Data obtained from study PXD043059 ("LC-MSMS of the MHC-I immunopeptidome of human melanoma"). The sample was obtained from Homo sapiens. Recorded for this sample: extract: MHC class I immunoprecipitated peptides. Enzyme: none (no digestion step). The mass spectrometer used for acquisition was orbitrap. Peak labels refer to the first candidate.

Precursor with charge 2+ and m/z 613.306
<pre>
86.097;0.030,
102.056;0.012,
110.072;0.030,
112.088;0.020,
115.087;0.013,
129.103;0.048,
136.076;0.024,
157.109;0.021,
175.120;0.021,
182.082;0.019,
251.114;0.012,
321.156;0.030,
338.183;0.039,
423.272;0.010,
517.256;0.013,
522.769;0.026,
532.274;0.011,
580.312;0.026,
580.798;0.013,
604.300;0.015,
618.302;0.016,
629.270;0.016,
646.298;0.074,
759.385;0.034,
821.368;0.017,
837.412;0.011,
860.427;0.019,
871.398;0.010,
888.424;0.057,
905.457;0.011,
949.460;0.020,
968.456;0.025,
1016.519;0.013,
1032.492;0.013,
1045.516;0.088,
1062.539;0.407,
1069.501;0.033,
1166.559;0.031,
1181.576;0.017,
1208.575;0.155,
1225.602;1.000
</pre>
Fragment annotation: y1 (182.082); y2 (338.183); y4 (580.312); y6 (837.412); y7 (968.456); y8 (1069.501); b4 (517.256); b5 (646.298); b6 (759.385); b7 (888.424); b8++ (522.769); y2-NH3 (321.156); b5-NH3 (629.270); b7-NH3 (871.398); a5 (618.302); a7 (860.427); parent-H2O++ (604.300); parent (1225.602); imm L/I (86.097); imm E (102.056); imm R-NH3 (112.088); imm Y (136.076)
Proposed peptide: RTMQEIERY
Confidence: almost certain
Competing matches: none
Chemical formula: C51H84N16O17S
Explained intensity: 62%
Bonds covered: 8 of 8
From protein: Histone-lysine N-methyltransferase SETDB1 (SETDB1, Q15047)
Protein positions: 636-644
Species: Homo sapiens
Neutral mass: 1224.597 Da